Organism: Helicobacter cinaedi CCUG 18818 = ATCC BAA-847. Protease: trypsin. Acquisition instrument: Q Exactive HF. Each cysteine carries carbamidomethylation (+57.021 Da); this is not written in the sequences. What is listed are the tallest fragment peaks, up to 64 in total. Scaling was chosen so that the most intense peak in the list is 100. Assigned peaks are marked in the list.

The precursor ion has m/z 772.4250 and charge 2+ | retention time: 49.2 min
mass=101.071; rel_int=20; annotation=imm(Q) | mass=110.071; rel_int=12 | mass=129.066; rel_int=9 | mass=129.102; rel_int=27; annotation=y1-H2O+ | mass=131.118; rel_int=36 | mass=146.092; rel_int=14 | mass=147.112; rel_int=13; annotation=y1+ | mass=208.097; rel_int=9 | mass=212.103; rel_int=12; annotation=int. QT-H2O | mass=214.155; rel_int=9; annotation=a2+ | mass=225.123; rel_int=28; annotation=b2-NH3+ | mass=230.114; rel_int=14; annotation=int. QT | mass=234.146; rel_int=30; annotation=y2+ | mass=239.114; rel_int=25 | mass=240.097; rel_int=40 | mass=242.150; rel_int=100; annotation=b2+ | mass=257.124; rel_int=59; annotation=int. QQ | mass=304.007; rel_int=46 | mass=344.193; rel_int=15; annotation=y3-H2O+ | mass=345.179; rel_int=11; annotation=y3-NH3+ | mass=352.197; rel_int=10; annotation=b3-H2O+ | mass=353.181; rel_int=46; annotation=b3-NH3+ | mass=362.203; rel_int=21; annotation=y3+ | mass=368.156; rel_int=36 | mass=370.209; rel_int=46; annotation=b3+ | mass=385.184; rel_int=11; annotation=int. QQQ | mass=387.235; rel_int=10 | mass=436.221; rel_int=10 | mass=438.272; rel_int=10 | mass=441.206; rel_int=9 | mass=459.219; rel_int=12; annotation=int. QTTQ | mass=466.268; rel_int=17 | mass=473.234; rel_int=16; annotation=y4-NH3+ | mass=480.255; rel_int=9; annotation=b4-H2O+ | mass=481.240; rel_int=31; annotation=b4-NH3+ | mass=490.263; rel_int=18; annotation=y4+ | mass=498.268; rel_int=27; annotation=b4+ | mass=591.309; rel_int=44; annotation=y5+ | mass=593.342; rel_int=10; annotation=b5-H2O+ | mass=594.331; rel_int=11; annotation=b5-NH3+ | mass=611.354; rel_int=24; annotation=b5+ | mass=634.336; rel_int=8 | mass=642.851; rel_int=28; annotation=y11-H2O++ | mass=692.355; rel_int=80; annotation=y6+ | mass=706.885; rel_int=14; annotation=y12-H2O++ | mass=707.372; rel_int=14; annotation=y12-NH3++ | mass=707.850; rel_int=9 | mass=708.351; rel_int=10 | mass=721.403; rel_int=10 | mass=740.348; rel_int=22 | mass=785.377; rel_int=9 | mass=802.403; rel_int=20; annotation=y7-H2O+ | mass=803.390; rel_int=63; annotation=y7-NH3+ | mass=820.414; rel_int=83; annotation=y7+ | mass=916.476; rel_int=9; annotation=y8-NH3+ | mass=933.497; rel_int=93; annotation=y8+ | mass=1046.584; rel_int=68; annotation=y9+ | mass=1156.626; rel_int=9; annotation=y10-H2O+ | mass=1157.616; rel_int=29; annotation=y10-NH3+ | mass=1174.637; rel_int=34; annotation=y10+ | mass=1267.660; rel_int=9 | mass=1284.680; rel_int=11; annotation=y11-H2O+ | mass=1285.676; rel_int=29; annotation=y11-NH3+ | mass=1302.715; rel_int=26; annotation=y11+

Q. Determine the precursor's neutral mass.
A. In daltons, 1542.835, from (m/z − 1.00728) × 2.

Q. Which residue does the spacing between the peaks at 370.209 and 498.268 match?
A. That is a gap of 128.059, so it matches glutamine (Q) (residue mass 128.059).

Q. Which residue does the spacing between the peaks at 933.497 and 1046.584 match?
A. A difference of 113.087 is observed; it matches leucine or isoleucine (L/I), residue mass 113.084.

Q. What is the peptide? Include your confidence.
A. IQQQLIQTTQQSK, probability 99%

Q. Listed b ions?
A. b2, b3, b4 and b5.

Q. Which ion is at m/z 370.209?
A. m/z 370.209, ion b3+, the first 3 residues (IQQ), charge 1+.

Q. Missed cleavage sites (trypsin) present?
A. Missed sites: 0.